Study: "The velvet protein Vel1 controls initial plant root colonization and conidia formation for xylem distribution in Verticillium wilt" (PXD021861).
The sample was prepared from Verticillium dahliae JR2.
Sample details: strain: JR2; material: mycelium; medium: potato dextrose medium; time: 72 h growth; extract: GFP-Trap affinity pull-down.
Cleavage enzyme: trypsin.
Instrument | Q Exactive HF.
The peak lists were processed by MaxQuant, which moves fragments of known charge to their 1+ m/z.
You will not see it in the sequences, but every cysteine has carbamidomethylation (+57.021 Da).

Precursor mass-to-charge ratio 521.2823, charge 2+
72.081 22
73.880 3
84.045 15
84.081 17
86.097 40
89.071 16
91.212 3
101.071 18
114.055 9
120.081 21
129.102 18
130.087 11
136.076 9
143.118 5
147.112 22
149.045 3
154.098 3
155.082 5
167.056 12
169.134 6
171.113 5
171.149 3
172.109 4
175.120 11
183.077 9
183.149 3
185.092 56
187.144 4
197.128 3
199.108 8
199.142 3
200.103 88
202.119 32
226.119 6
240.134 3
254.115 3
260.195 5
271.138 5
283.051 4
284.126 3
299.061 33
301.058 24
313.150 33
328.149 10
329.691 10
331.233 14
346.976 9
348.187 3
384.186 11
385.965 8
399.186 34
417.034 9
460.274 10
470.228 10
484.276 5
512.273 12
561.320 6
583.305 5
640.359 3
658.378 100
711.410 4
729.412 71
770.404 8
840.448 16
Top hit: [Acetyl]-AAQAPTEALK
Match confidence: high, 99%
Other candidates: none in contention
PTMs: acetylation on the N-terminus
Monoisotopic mass: 1040.5502 Da
Cleavages seen: 9 of 9
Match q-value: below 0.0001
Organism: Verticillium dahliae
Observed mass: 1040.550 Da
Order not fixed by the main ion series: none
Ion assignments:
84.045,imm(E-H2O)
84.081,imm(K-NH3)
86.097,imm(L/I)
101.071,imm(Q)
114.055,b(1)
129.102,y(1)-H2O
130.087,y(1)-NH3
147.112,y(1)
171.113,PT-CO internal
172.109,AQ-CO internal
185.092,b(2)
199.108,PT internal
200.103,AQ internal
260.195,y(2)
271.138,AQA internal
313.150,b(3)
328.149,PTE internal
329.691,y(6)²⁺
331.233,y(3)
384.186,b(4)
399.186,APTE internal
460.274,y(4)
512.273,parent-H2O²⁺
561.320,y(5)
640.359,y(6)-H2O
658.378,y(6)
711.410,y(7)-H2O
729.412,y(7)
840.448,y(8)-NH3